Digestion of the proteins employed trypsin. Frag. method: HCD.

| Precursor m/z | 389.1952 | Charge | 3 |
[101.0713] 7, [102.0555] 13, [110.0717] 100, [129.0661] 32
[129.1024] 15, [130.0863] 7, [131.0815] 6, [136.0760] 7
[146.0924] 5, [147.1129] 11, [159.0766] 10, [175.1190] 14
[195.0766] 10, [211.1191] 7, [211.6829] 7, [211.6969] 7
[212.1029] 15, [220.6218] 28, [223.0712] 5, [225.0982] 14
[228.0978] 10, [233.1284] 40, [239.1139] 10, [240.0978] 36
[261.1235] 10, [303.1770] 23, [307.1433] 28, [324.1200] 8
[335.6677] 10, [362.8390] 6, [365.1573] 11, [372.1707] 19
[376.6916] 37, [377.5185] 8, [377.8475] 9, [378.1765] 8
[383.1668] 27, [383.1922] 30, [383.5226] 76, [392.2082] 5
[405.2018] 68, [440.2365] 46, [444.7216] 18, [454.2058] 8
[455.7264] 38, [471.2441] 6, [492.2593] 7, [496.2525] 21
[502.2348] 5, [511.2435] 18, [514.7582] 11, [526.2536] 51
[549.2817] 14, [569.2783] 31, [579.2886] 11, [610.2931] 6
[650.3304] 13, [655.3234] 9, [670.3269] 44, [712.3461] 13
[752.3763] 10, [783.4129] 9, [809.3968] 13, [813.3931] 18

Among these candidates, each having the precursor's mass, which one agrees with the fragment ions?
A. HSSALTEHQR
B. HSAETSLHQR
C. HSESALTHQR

A, namely HSSALTEHQR. Matched b and y fragment ions: 14 for A, 7 for B and 7 for C.

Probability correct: 0.99
Matched peaks: y1 at 175.1190, y2 at 303.1770, y3 at 440.2365, y3++ at 220.6218, y4 at 569.2783, y5 at 670.3269, y5++ at 335.6677, y6 at 783.4129, y6++ at 392.2082, y8++ at 471.2441, y9++ at 514.7582, b2 at 225.0982, b4 at 383.1668, b5 at 496.2525, b4-H2O at 365.1573, b6-H2O at 579.2886, precursor-H2O+++ at 383.1922, precursor-NH3+++ at 383.5226, int(SA-CO) at 131.0815, int(SA) at 159.0766, immonium Q at 101.0713, immonium E at 102.0555, immonium H at 110.0717